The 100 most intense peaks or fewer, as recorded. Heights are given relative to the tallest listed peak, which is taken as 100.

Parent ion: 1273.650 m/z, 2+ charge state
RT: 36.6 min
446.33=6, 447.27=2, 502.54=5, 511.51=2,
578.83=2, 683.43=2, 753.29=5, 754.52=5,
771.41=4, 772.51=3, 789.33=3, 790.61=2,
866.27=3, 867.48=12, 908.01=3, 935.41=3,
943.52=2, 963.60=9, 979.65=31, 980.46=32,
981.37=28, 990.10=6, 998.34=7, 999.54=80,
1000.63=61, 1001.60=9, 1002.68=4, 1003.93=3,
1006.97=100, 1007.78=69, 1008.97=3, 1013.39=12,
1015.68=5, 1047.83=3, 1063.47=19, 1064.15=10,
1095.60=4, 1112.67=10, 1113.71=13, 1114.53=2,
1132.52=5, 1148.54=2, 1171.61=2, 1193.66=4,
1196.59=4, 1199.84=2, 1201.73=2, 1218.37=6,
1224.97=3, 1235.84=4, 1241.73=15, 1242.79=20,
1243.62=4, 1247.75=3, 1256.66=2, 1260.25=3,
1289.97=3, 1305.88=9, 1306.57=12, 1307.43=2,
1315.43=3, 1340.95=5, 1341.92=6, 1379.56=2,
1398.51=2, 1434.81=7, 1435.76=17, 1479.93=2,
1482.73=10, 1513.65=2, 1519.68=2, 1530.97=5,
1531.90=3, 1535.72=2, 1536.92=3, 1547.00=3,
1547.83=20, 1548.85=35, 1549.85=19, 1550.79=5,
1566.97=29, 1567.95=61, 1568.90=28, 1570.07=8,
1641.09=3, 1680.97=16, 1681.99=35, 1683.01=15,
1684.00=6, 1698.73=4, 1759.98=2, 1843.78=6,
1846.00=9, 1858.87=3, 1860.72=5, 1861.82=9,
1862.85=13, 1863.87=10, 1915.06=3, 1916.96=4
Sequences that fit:
1) EYEIPAYNPEVEIPITGEILEK [0.99]
Bond coverage: 11 of 21 | Taxon: Eubacterium limosum | Precursor neutral mass: 2545.285 Da | Order taken from the database: E1-E3, A6-Y7, P9-E10, P14-I15, G17-K22
Identified fragments:
m/z 789.33: y7+
m/z 999.54: y9+
m/z 1112.67: y10+
m/z 1241.73: y11+
m/z 1340.95: y12+
m/z 1566.97: y14+
m/z 1680.97: y15+
m/z 1915.06: y17+
m/z 1006.97: y18++
m/z 1063.47: y19++
m/z 980.46: b8+
m/z 1434.81: b12+
m/z 1547.83: b13+
m/z 1858.87: b16+
m/z 771.41: y7-H2O+
m/z 1095.60: y10-NH3+
m/z 1548.85: y14-H2O+
m/z 1000.63: y9+ iso1

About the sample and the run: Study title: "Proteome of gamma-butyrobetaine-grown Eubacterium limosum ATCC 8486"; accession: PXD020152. Sample from Eubacterium limosum. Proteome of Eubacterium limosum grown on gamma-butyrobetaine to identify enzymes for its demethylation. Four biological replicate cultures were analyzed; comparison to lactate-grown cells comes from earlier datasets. The digest was prepared with trypsin. Acquisition instrument: Orbitrap Fusion. Fragment m/z values are accurate only to about 0.5.